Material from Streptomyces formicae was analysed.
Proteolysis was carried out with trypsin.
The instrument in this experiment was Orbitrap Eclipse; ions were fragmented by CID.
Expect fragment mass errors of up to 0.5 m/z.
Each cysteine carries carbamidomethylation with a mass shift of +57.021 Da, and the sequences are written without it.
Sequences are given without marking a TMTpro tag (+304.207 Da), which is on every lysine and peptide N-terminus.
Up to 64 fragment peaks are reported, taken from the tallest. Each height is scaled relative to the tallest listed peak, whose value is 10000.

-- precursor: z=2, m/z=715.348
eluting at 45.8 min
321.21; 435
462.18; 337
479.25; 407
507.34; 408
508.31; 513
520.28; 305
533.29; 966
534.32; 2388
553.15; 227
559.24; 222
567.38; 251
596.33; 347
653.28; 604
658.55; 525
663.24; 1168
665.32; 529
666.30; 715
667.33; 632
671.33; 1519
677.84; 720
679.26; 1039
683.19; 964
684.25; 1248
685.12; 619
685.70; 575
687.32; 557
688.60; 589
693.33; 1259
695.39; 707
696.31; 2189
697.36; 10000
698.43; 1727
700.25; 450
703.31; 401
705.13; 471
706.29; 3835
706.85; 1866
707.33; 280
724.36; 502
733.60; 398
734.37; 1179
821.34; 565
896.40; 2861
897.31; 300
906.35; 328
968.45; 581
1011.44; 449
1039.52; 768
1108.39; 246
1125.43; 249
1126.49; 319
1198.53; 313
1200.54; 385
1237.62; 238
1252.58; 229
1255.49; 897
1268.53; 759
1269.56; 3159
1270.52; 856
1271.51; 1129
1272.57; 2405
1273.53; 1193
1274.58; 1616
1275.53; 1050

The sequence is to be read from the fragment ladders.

Precursor record: m/z 715.348 | charge 2+ | neutral mass 1428.681 Da.

From a start of water plus a proton (19.018), the y ions read from the C-terminal end:
y(n) 462.18: +443.16 = an unassigned stretch
y(n) 696.31: +234.13 = possibly A + Y, or F + S, or H + P, or M(+15.99) + S (order not shown)
y(n) 896.40: +200.09 = possibly A + E, or L/I + S, or T + V (order not shown)
y(n) 1011.44: +115.04 = D
Final y -> MH+: 418.25 = N with the terminal +304.21

b-ion series, N-terminus onward, starting at 1.007 (a proton):
b2 534.32: +533.31 = possibly D + N, or Q + T, after taking off the terminal +304.21 (order not shown)
b4 734.37: +200.05 = possibly A + E, or L/I + S, or T + V (order not shown)
b5 821.34: +86.97 = S
b6 968.45: +147.11 = F
b7 1039.52: +71.07 = A
b8 1126.49: +86.97 = S
b9 1255.49: +129.00 = E
MH+ less water exceeds the last b ion by 156.19, corresponding to R

These singly charged ions give only part of the sequence: ND<200.05>SFASER.

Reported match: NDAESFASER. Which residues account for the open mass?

Gap 200.05 -> AE (200.080)
Whole peptide: calculated 1428.681 Da, measured 1428.681.

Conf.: 0.99
Annotation:
- y4, 462.18
- y6, 696.31
- y8, 896.40
- y9, 1011.44
- b2, 534.32
- b4, 734.37
- b5, 821.34
- b6, 968.45
- b7, 1039.52
- b8, 1126.49
- b9, 1255.49
- y6-NH3, 679.26
- b9-H2O, 1237.62
- prec-H2O²⁺, 706.29
- y8+i, 897.31